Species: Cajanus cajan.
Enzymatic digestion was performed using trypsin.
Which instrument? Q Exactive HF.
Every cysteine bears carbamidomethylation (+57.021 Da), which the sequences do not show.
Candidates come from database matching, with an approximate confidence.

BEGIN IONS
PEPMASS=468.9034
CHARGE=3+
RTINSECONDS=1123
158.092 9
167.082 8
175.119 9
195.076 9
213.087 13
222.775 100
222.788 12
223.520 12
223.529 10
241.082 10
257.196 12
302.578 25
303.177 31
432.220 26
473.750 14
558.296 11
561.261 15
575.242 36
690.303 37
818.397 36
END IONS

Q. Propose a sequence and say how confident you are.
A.
- EESLKKEEEAGR (0.99)

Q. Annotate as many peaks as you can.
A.
| m/z | ion |
|---|---|
| 175.12 | y(1) |
| 303.18 | y(3) |
| 432.22 | y(4) |
| 561.26 | y(5) |
| 690.30 | y(6) |
| 818.40 | y(7) |
| 473.75 | y(8)++ |
| 158.09 | y(1)-NH3 |
| 241.08 | b(2)-H2O |
| 257.20 | internal KK |

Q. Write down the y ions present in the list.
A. y1, y3, y4, y5, y6, y7 and y8.

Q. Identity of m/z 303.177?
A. That peak, m/z 303.177, is y(3): the last 3 residues (AGR), charge 1+.